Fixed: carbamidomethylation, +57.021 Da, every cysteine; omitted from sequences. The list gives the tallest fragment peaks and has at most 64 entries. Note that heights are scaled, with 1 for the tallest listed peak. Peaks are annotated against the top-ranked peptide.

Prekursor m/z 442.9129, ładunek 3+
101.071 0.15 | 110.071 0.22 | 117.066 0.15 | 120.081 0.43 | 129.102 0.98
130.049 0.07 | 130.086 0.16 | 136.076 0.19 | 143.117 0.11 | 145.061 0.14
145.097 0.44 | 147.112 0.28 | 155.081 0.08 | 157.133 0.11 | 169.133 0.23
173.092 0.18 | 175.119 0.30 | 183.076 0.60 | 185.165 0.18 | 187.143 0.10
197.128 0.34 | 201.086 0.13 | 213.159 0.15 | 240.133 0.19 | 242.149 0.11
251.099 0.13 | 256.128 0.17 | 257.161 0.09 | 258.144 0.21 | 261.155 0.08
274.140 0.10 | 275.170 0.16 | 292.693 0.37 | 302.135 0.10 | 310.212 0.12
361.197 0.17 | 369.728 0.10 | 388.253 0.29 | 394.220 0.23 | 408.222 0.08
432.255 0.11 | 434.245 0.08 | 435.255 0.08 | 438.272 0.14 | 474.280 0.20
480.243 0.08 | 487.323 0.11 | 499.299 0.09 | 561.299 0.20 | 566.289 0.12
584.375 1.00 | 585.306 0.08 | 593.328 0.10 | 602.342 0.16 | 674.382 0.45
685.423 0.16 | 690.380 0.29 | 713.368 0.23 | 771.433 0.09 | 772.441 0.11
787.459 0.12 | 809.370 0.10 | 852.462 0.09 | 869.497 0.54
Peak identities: y1 175.119, y2 361.197, y3 474.280, y4 602.342, y6 772.441, y7 869.497, y7²⁺ 435.255, y8²⁺ 499.299, b2 145.061, y4-NH3 585.306, y7-NH3 852.462, a2 117.066, immonium Q 101.071
ID: GSGQKPGLQIWR
Confidence: 99%
Not ruled out: none close
PTMs: none | Molecular formula: C59H95N19O16 | Calculated monoisotopic mass: 1325.7204 Da | Matched intensity: 17% | Bond coverage: 8 of 11

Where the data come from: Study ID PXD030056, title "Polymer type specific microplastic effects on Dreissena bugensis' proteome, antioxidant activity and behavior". Biological source: Dreissena rostriformis bugensis. The sample: material: digestive gland. enzyme=trypsin. The peptides were measured on Q Exactive HF-X.